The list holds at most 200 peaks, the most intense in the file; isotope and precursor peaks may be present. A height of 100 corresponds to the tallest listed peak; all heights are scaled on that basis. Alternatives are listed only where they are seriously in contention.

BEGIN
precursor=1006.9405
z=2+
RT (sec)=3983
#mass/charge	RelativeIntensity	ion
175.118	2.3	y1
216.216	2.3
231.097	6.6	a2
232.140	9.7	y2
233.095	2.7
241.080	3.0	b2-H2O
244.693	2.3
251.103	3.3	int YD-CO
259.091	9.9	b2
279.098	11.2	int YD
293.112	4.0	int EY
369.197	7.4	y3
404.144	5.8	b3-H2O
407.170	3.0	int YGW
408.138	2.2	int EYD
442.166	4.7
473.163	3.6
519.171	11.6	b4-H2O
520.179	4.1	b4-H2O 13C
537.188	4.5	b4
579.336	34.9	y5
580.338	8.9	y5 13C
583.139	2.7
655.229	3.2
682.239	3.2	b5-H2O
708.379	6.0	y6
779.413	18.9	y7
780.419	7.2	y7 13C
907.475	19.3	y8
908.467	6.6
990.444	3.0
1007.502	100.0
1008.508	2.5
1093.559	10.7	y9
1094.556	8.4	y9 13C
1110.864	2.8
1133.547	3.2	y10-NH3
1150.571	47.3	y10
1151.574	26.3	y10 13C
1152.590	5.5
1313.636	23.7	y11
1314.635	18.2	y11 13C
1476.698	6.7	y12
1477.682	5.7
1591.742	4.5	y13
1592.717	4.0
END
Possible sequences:
#1 EEYDYYGWQAEPLHGR 0.99
PTMs: none | Elemental formula: C92H121N23O29 | Calculated mass: 2011.8701 Da | Cleavages seen: 13 of 15 | Organism: Homo sapiens | Measured neutral mass: 2011.866 Da | Specificity: one end was not made by the enzyme | Residues the ladder does not order: P12-L13

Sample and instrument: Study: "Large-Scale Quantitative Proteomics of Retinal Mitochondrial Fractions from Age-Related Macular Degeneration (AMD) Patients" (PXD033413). Source species: Homo sapiens. Digestion of the proteins employed trypsin. The mass spectrometer was Orbitrap Fusion Lumos.